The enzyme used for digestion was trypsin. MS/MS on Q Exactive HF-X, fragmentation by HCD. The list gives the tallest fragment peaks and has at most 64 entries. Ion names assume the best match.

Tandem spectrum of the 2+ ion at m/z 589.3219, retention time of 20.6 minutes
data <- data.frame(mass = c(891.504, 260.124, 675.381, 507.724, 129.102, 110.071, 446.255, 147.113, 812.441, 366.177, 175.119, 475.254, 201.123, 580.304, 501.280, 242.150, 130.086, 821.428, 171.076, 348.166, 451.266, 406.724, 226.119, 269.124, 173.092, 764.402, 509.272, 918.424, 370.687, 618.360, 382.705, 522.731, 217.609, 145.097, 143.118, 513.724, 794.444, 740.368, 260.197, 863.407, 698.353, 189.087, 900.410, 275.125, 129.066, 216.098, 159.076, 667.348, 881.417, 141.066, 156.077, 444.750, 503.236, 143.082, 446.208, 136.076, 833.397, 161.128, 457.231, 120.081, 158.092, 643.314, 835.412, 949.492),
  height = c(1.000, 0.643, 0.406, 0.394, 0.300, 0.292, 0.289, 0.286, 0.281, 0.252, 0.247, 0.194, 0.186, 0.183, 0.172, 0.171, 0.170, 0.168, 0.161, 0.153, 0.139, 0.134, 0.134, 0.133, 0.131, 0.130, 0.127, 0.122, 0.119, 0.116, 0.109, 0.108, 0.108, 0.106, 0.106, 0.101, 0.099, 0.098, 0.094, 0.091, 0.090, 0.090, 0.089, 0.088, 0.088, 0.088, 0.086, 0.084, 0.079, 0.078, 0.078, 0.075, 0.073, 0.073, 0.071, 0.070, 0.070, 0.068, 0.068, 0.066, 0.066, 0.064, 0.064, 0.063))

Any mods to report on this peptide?
Yes, as follows: a diglycine remnant of ubiquitin on K6.

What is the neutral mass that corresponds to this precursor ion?
Computed: 1176.629 Da. Method: (m/z − 1.00728) × 2.

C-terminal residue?
Arginine, i.e. R.

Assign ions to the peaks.
ion	m/z
y_1 +R	175.119
y_3 +YI	451.266
y_5 +TK(gg)	794.444
y_6 +P	891.504
y_6²⁺	446.255
b_2 +AS	159.076
y_1-NH3	158.092
y_7-H2O²⁺	501.280
b_2-H2O	141.066
b_3-H2O	269.124
b_4-H2O	366.177
imm Y	136.076

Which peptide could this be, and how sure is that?
ASQPTK(gg)YIR (99%)

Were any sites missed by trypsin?
No, none.

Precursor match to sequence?
Error +3.5 ppm vs. calculated m/z 589.3198.

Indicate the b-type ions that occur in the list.
b2.

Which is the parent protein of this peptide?
Coatomer subunit gamma (A0A0F7SHC2), residues 499 to 507.